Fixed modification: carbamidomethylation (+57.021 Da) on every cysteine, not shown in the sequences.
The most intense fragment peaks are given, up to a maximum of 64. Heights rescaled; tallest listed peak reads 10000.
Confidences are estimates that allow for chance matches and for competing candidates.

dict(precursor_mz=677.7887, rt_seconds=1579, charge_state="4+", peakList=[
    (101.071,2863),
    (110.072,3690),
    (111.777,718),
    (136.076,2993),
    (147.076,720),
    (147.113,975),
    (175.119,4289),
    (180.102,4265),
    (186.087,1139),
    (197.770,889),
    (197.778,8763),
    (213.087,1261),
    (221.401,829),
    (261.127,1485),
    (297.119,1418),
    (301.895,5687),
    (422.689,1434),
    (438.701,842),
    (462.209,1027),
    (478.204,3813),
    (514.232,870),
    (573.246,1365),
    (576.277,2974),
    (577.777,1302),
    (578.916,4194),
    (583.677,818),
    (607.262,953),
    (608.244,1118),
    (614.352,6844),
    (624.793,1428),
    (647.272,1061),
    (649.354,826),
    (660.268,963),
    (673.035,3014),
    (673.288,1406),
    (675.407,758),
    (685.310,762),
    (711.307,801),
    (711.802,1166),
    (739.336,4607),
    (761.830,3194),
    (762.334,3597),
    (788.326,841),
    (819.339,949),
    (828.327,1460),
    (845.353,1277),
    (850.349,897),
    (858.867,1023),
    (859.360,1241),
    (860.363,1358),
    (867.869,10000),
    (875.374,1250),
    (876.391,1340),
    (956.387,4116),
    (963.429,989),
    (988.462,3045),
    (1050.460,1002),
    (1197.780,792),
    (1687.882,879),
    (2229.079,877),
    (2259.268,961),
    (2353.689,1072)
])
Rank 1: QGQSSHYGQPDTQDQSSHYGQTDR via the M+1 peak
Confidence: strong, 90%
Modifications: none | Formula: C109H159N37O45 | Calculated monoisotopic mass: 2706.1291 Da | Protein match: Repetin (RPTN, Q6XPR3) | Taxon: Homo sapiens | Measured neutral mass: 2707.126 Da (M+1 peak) | Order not fixed by the main ion series: Q3-Y7, D14-Q15, G20-D23
Assigned peaks: 175.119 (y1), 576.277 (y5), 739.336 (y6), 876.391 (y7), 438.701 (y7++), 963.429 (y8), 1050.460 (y9), 647.272 (y11++), 711.307 (y12++), 761.830 (y13++), 819.339 (y14++), 867.869 (y15++), 578.916 (y15+++), 860.363 (y23+++), 186.087 (b2), 788.326 (b7), 845.353 (b8), 859.360 (y7-NH3), 858.867 (y15-H2O++), 297.119 (b3-NH3), 607.262 (b6-H2O), 608.244 (b6-NH3), 828.327 (b8-NH3), 956.387 (b9-NH3), 478.204 (b9-H2O++), 101.071 (a1), 673.035 (precursor-H2O++++), 673.288 (precursor-NH3++++), 213.087 (internal PD), 110.072 (immonium H), 136.076 (immonium Y), 711.802 (y12++ M+1), 762.334 (y13++ M+1)

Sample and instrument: The sample was prepared from Homo sapiens. Experimental condition: material: saliva; clinical group: healthy; fraction: 4. The digestion used trypsin. The peptide ions were fragmented by HCD.